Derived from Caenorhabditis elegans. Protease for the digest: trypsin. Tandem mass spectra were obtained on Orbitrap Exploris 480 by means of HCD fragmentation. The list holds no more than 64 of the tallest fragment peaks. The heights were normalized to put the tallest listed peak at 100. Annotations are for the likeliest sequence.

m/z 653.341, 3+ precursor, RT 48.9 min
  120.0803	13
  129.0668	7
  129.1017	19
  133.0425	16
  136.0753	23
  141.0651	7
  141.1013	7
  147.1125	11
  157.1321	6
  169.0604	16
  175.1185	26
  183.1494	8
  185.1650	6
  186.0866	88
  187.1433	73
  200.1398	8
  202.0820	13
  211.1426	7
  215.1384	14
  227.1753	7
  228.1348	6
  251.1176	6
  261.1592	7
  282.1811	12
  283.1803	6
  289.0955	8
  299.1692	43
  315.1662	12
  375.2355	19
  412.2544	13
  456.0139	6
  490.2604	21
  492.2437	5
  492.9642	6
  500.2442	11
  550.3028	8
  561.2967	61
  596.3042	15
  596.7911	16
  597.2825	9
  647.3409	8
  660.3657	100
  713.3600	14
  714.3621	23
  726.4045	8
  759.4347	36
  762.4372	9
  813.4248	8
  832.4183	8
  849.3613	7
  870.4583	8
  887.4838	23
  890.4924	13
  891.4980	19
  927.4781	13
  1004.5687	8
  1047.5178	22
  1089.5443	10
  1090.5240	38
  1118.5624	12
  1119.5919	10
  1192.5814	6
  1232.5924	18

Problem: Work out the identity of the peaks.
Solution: y1+ at 175.1185 | y3+ at 375.2355 | y4+ at 490.2604 | y5+ at 561.2967 | y6+ at 660.3657 | y7+ at 759.4347 | y8+ at 887.4838 | y9+ at 1047.5178 | y10+ at 1118.5624 | y11+ at 1232.5924 | b2+ at 186.0866 | b3+ at 299.1692 | b4+ at 412.2544 | b7+ at 726.4045 | y8-NH3+ at 870.4583 | b2-NH3+ at 169.0604 | b6-NH3+ at 596.3042 | p-H2O+++ at 647.3409 | int(NI-CO) at 200.1398 | int(SN) at 202.0820 | int(II) at 227.1753 | int(NI) at 228.1348 | int(C(cam)Q) at 289.0955 | int(ISN) at 315.1662 | C(cam) immonium at 133.0425

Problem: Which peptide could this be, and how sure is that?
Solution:
#1 GQIISNINAC(cam)QVVADSIR (prob. 99%)